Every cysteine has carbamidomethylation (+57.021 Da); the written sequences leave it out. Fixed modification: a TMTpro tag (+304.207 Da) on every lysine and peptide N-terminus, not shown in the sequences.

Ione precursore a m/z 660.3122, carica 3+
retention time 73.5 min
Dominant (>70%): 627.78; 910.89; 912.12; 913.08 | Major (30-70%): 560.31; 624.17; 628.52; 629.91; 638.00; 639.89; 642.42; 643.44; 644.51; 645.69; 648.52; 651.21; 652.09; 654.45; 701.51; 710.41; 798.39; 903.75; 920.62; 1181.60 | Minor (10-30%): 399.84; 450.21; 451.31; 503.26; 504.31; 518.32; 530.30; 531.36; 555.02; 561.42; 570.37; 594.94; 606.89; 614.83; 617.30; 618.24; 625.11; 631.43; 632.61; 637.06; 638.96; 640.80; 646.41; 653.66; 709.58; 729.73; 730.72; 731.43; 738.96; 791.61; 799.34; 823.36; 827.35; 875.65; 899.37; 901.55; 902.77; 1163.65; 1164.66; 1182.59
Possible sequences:
#1 VNLCECTHPTQCR (prob. 0.95)
Formula: C73[13C]7H132N24[15N]2O26S3
Monoisotopic mass: 1977.9144 Da
Error: +0.2 ppm
Share of listed intensity explained: 21%
Observed mass: 1977.915 Da
Order taken from the database: V1-N2, H8-Q11, C12-R13
Peak labels: parent-18^3+ at 654.45 | b7 at 1181.60 | y6 at 798.39 | b5 at 920.62 | y8^2+ at 530.30 | b3 at 631.43 | b7 13C at 1182.59 | b2 at 518.32 | b11^2+ at 823.36 | y6^2+ at 399.84 | b4 at 791.61 | y7 at 899.37 | y9^2+ at 594.94 | y7^2+ at 450.21 | y11^2+ at 731.43 | y6 13C at 799.34

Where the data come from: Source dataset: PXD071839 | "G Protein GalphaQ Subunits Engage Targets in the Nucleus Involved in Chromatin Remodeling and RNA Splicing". Derived from Homo sapiens. Proteins were digested with trypsin. Fragmentation by CID; spectra measured on Orbitrap Fusion. Fragment tolerance: 0.5 m/z.